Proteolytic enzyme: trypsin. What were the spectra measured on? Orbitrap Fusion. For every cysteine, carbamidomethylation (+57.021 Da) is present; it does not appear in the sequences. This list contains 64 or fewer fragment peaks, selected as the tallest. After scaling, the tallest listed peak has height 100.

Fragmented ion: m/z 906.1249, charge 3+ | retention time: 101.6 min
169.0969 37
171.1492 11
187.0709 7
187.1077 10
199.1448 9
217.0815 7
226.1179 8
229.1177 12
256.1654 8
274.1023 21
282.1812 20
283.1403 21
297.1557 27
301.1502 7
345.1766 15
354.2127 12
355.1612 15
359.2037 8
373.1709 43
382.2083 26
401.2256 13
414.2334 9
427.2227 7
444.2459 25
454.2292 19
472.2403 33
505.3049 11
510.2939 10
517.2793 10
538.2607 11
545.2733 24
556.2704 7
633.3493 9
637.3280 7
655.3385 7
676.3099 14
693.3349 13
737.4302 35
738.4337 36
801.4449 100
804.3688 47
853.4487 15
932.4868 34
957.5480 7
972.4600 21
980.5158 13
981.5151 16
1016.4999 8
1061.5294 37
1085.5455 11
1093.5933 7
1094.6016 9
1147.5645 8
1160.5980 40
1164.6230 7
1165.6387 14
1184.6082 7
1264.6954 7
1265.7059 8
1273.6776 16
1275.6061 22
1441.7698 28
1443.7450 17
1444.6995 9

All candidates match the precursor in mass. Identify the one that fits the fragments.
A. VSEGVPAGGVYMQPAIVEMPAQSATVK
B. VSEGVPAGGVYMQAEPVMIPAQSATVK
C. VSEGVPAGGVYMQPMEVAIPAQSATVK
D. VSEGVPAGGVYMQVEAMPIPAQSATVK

The answer is VSEGVPAGGVYMQPAIVEMPAQSATVK, option A. b and y ions with a match: 15 for A, 13 for B, 13 for C and 13 for D.

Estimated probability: 0.98
Identified fragments: 169.0969 [b2-H2O]; 187.0709 [EG internal]; 187.1077 [b2]; 217.0815 [SE internal]; 226.1179 [QP internal]; 229.1177 [VE internal]; 274.1023 [SEG internal]; 282.1812 [PAI internal]; 283.1403 [PAGG internal]; 297.1557 [QPA internal]; 345.1766 [a4]; 355.1612 [b4-H2O]; 373.1709 [b4]; 382.2083 [PAGGV internal]; 401.2256 [y8(2+)]; 444.2459 [a5]; 454.2292 [b5-H2O]; 472.2403 [b5]; 505.3049 [y5]; 510.2939 [PAIVE internal]; 545.2733 [PAGGVY internal]; 556.2704 [PAQSAT internal]; 633.3493 [y6]; 801.4449 [y8]; 853.4487 [b10]; 932.4868 [y9]; 1016.4999 [b11]; 1061.5294 [y10]; 1160.5980 [y11]; 1273.6776 [y12]; 1275.6061 [b13]; 1441.7698 [y14]